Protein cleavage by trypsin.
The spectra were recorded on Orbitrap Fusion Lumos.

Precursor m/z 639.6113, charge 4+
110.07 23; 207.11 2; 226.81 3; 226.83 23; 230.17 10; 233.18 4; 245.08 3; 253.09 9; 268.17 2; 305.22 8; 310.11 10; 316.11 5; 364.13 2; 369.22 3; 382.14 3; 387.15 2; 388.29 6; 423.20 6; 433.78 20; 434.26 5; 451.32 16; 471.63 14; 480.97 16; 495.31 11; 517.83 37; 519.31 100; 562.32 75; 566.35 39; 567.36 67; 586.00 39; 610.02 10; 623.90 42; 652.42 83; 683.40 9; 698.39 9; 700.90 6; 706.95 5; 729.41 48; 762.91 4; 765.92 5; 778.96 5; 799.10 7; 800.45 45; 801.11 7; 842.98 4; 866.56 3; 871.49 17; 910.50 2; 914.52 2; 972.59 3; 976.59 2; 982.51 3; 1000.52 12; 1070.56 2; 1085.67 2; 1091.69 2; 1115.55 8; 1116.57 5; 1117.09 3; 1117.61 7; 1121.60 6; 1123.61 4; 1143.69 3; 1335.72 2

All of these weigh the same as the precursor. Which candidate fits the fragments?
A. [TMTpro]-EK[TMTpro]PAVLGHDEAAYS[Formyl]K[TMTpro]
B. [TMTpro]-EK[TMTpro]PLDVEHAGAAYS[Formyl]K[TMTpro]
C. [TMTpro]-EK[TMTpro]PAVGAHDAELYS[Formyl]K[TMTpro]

Candidate A. Matched fragment ions of the b and y series: 19 for A, 12 for B and 8 for C.

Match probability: 90%
What each peak is: 451.32 (y1), 566.35 (y2), 729.41 (y3), 800.45 (y4), 871.49 (y5), 1000.52 (y6), 1115.55 (y7), 434.26 (b1), 866.56 (b2), 433.78 (b2^2+), 517.83 (b4^2+), 567.36 (b5^2+), 623.90 (b6^2+), 652.42 (b7^2+), 480.97 (b8^3+), 519.31 (b9^3+), 842.98 (b10^2+), 562.32 (b10^3+), 586.00 (b11^3+), 982.51 (y6-H2O), 245.08 (DE internal), 253.09 (HD internal), 268.17 (PAV internal), 310.11 (GHD internal), 316.11 (DEA internal), 364.13 (HDE-H2O internal), 382.14 (HDE internal), 387.15 (DEAA internal), 423.20 (LGHD internal), 110.07 (imm H), 305.22 (cleaved tag)